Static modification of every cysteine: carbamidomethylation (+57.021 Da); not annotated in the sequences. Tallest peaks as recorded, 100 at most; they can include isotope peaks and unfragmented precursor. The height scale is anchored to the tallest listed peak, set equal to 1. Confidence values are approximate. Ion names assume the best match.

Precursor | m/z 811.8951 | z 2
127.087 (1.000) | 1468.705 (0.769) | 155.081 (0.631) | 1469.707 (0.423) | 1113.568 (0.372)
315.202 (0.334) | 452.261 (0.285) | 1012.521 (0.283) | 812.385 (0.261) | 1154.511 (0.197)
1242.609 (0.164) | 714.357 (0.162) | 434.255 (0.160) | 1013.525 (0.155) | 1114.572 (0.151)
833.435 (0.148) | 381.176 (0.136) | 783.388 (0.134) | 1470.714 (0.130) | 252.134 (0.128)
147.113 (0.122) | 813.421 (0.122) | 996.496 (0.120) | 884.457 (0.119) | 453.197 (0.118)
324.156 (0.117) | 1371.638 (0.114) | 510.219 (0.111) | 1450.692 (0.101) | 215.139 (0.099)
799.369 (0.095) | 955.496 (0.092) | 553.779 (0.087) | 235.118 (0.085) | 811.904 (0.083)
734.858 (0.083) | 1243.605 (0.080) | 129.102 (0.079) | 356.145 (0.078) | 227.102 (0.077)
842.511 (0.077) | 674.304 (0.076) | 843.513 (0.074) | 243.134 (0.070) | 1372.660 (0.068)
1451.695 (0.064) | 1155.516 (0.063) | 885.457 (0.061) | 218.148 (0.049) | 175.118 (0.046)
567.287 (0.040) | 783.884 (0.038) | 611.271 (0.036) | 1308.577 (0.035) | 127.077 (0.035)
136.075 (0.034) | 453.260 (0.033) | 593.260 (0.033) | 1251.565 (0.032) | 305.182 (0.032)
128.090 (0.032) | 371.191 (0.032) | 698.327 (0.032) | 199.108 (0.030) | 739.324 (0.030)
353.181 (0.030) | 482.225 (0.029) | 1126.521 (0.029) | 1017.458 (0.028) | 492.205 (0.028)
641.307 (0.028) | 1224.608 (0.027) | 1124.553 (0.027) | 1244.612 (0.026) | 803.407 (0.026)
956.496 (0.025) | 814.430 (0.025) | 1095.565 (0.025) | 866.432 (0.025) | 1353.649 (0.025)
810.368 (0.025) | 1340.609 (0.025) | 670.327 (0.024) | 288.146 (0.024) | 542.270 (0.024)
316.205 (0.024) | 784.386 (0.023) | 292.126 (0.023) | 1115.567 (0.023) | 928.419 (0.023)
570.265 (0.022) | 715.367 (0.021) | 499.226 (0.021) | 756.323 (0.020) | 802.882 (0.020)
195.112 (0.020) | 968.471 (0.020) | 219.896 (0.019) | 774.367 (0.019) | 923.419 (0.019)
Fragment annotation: 147.113 y1; 218.148 y2; 315.202 y3; 452.261 y4; 567.287 y5; 714.357 y6; 884.457 y8; 955.496 y9; 1012.521 y10; 1113.568 y11; 1242.609 y12; 1468.705 y14; 734.858 y14^2; 783.388 y15^2; 155.081 b2; 252.134 b3; 381.176 b4; 510.219 b5; 611.271 b6; 739.324 b8; 1308.577 b13; 129.102 y1-H2O; 1095.565 y11-H2O; 1224.608 y12-H2O; 1353.649 y13-H2O; 1450.692 y14-H2O; 492.205 b5-H2O; 593.260 b6-H2O; 127.087 a2; 353.181 a4; 482.225 a5; 802.882 precursor-H2O^2; 195.112 int. PP; 199.108 int. PE-CO; 227.102 int. PE; 235.118 int. HP; 324.156 int. PPE; 356.145 int. PEE; 453.197 int. PPEE; 499.226 int. VFDH; 128.090 a2 13C; 316.205 y3 13C; 783.884 y15^2 13C; 784.386 y15^2 13C2; 885.457 y8 13C; 956.496 y9 13C; 1013.525 y10 13C; 1114.572 y11 13C; 1115.567 y11 13C2; 1243.605 y12 13C; 1244.612 y12 13C2; 1451.695 y14-H2O 13C; 1469.707 y14 13C; 1470.714 y14 13C2
ID: GPPEETGAAVFDHPAK
Chance of being right: 0.99
Formula: C72H107N19O24 | Mass error: +1.2 ppm | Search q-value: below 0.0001 | Protein: Cyclin-T1 (Ccnt1, Q9QWV9) | Protein positions: 574-589 | Order not fixed by the main ion series: A9-V10

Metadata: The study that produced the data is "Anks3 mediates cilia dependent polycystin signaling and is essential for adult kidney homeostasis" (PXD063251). Taxon: Mus musculus. Sample details: strain: Pkd1 flox/flox; Pax8rtTA; TetOCre; material: primary kidney cell culture; extract: anti-Anks3 immunoprecipitate, 75 kDa gel band. The digest was prepared with trypsin. Instrument = Q Exactive Plus.